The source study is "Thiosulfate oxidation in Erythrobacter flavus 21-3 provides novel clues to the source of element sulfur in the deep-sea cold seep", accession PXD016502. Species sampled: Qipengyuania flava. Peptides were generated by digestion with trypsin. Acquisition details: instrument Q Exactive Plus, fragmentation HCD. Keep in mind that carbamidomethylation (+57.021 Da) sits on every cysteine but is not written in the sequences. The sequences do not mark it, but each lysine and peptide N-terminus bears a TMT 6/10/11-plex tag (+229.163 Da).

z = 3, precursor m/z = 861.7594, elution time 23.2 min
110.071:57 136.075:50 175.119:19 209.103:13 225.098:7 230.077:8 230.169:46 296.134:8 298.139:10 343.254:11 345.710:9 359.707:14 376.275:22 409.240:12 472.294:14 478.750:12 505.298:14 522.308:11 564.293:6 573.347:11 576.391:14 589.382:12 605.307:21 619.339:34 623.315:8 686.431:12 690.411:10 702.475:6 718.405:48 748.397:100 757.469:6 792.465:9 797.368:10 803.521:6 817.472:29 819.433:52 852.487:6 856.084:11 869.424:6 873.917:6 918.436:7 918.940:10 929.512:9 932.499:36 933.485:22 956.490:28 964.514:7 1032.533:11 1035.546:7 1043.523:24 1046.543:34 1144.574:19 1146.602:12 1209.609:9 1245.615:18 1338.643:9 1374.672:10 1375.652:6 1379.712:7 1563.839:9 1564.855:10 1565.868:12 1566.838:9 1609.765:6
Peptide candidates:
  FQNVVDNYETTSHAPEALYR (secure)
Modifications: only the fixed ones
Elemental formula: C112[13C]4H172N29[15N]O37
Error: -1.6 ppm
Matched intensity: 70%
From protein: Outer membrane protein assembly factor BamD (bamD, A0A222ETW3)
Precursor neutral mass: 2582.256 Da
Peak assignments: 110.071 [H immonium], 136.075 [Y immonium], 175.119 [y1], 209.103 [internal HA], 225.098 [internal SH], 230.077 [internal DN], 230.169 [cleaved tag], 296.134 [internal SHA], 298.139 [internal APE], 478.750 [y8^2], 505.298 [b2], 522.308 [y4], 619.339 [b3], 623.315 [y11^2], 690.411 [a4], 718.405 [b4], 748.397 [y6], 817.472 [b5], 819.433 [y7], 856.084 [prec-NH3^3], 873.917 [b13-H2O^2], 918.436 [b14^2], 918.940 [b14^2 iso1], 932.499 [b6], 956.490 [y8], 1043.523 [y9], 1046.543 [b7], 1144.574 [y10], 1209.609 [b8], 1245.615 [y11], 1338.643 [b9], 1374.672 [y12], 1609.765 [b12-H2O]
Further peaks fit a co-eluting peptide: LETLAGDTDLSK (2+), giving 376.275 [y1], 472.294 [b2], 573.347 [b3], 576.391 [y3], 686.431 [b4], 757.469 [b5], 792.465 [y5], 929.512 [b7], 964.514 [y7], 1035.546 [y8]